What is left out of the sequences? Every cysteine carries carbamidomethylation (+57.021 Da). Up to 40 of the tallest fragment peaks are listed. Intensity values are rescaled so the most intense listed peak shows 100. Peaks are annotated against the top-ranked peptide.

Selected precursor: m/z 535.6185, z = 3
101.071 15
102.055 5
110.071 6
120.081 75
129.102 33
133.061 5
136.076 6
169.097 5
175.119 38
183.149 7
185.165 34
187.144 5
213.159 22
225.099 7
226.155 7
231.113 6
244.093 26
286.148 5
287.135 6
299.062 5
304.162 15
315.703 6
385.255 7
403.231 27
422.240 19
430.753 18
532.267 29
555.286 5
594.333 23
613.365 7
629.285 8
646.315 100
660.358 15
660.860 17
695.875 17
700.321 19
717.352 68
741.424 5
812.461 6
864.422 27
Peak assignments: y1 +R (175.119) | y2 +E (304.162) | y3 +V (403.231) | y4 +E (532.267) | y5 +N (646.315) | y6 +A (717.352) | y7 +F (864.422) | b2 2+ +KK (129.102) | b3 +Q (385.255) | b5 +ID (613.365) | b6 +Q (741.424) | y2-H2O (286.148) | y2-NH3 (287.135) | y5-NH3 (629.285) | y6-NH3 (700.321) | int DQ (244.093) | Imm-Q (101.071) | Imm-E (102.055) | Imm-F (120.081)
Ranked matches:
#1 KKQIDQFANEVER, 99%
Mods: none
Explained intensity: 68%
Cleavages seen: 10 of 12
From protein: Dehydrogenase/reductase SDR family member 6 (BDH2, Q9BUT1)
Location: 62-74
Taxon: Homo sapiens
Stretches of unproven order: I4-D5

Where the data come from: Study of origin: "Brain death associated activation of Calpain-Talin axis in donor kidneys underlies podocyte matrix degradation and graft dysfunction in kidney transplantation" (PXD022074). Species: Homo sapiens. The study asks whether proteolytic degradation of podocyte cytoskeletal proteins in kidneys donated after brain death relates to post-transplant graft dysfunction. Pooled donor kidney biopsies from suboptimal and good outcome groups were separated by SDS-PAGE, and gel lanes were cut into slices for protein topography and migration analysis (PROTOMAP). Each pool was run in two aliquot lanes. Sample details: run type: fraction series; material: kidney cortex biopsy, pooled; fraction: gel slice 19. Protein cleavage by trypsin. The mass spectrometer was Q Exactive HF.